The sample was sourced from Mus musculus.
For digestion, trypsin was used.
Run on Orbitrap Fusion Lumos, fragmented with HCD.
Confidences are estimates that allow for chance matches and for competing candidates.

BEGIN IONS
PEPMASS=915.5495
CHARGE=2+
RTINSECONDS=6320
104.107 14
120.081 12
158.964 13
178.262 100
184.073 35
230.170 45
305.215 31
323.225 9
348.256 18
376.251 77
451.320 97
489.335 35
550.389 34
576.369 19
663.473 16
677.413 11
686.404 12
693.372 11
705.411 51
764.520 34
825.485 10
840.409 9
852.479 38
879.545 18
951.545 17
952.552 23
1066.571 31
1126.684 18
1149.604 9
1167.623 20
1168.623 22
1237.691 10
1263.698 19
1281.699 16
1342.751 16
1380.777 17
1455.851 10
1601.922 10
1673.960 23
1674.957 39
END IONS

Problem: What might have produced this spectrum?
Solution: (tmtpro)-ALSEFVDTLVK(tmtpro)
Confidence: 99%

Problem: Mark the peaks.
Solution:
451.320,y1
376.251,b1
705.411,b4
852.479,b5
489.335,b2
764.520,y4
550.389,y2
305.215,tag ion
1066.571,b7
1168.623,b8 isotope
1167.623,b8
576.369,b3
348.256,a1
879.545,y5
951.545,b6
663.473,y3
120.081,F immonium
677.413,a4
1237.691,y8-17
1149.604,b8-18

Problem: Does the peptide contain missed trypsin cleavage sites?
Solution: No missed sites.

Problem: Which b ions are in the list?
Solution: b1, b2, b3, b4, b5, b6, b7 and b8.

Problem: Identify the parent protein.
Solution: [Pyruvate dehydrogenase (acetyl-transferring)] kinase isozyme 4, mitochondrial (Pdk4, O70571), residues 112 to 122.